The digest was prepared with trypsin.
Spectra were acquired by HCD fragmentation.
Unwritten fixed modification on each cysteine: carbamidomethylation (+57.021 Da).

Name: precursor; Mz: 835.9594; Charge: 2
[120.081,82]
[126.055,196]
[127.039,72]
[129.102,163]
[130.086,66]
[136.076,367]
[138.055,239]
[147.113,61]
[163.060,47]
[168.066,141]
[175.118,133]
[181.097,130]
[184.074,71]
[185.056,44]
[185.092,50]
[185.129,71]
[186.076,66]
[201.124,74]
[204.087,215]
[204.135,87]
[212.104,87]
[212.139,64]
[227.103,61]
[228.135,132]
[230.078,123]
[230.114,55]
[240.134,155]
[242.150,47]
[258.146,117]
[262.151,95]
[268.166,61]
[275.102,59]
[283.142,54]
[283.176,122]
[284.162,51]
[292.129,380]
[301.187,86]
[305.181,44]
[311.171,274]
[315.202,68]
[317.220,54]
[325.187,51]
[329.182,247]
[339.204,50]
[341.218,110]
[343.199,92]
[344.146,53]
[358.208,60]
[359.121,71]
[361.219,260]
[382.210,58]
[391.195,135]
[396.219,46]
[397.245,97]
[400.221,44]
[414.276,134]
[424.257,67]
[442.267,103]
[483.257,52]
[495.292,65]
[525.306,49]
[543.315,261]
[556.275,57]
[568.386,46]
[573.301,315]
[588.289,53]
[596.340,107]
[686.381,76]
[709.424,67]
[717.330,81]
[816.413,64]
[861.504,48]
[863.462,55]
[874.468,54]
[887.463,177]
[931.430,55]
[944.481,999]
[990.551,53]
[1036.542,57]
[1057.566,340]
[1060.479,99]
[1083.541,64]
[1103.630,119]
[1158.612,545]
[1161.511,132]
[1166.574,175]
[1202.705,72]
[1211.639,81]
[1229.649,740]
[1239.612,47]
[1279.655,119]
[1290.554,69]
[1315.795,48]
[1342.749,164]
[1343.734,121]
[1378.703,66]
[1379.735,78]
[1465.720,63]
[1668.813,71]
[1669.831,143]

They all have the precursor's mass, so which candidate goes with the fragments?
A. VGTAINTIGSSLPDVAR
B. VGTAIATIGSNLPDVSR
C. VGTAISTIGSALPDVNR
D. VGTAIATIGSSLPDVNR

Final answer: B, VGTAIATIGSNLPDVSR. Ion types: b and y; matched: 7 for A, 14 for B, 6 for C and 10 for D.

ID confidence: almost certain
What each peak is:
129.102: a2
175.118: y1
185.129: internal-AI
212.104: internal-GTA-18
228.135: internal-NL
230.114: internal-GTA
240.134: b3-18
258.146: b3
262.151: y2
311.171: b4-18
325.187: internal-NLP
329.182: b4
343.199: internal-GTAI
361.219: y3
424.257: b5-18
442.267: b5
495.292: b6-18
556.275: y5-17
573.301: y5
596.340: b7-18
686.381: y6
709.424: b8-18
887.463: y8
944.481: y9
1057.566: y10
1158.612: y11
1211.639: y12-18
1229.649: y12
1342.749: y13
Likely also present: YQVISDTGTSFLGGPK/2 at m/z 835.43, with y1 147.113, b2 292.129, y3 301.187, y4 358.208, b3 391.195, y9 863.462, y12 1166.574, y13 1279.655